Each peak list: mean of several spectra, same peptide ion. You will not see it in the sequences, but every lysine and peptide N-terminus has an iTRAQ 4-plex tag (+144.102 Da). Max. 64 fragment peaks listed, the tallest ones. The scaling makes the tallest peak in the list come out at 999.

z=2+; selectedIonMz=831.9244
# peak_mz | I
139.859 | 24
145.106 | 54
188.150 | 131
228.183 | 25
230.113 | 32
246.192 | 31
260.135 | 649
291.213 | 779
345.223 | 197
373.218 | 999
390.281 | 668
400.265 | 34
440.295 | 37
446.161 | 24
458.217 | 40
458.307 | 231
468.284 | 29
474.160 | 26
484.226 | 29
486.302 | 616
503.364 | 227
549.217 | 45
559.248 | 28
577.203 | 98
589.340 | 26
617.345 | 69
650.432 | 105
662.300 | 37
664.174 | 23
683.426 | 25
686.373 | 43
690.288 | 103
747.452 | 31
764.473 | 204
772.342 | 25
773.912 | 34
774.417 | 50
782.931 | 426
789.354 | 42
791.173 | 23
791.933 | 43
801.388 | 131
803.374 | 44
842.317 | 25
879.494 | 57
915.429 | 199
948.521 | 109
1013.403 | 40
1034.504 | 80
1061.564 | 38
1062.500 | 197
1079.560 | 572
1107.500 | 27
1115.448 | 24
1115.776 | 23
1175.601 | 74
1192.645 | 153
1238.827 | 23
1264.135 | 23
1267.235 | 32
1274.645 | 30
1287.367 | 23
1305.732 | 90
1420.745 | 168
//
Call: DLIMS[Phospho]DNFIVK
How sure: 99%
PTMs: phosphorylation on S5
Elemental formula: C66[13C]6H120N15[15N]2O23PS
Monoisotopic mass: 1661.8343 Da
Intensity explained: 80%
Bonds covered: 10 of 10
Order not fixed by the main ion series: none
Labelled peaks: 291.213 is y1+ | 390.281 is y2+ | 503.364 is y3+ | 650.432 is y4+ | 764.473 is y5+ | 879.494 is y6+ | 260.135 is b1+ | 373.218 is b2+ | 486.302 is b3+ | 617.345 is b4+ | 1013.403 is b7+ | 747.452 is y5-NH3+ | 948.521 is y7-H3PO4+ | 1079.560 is y8-H3PO4+ | 1192.645 is y9-H3PO4+ | 1305.732 is y10-H3PO4+ | 801.388 is b6-H3PO4+ | 915.429 is b7-H3PO4+ | 1062.500 is b8-H3PO4+ | 1274.645 is b10-H3PO4+ | 345.223 is a2+ | 458.307 is a3+ | 589.340 is a4+ | 782.931 is prec-H3PO4++ | 145.106 is intact tag

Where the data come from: Sampled organism(s): Plasmodium falciparum. The technique used to fragment the peptides was HCD.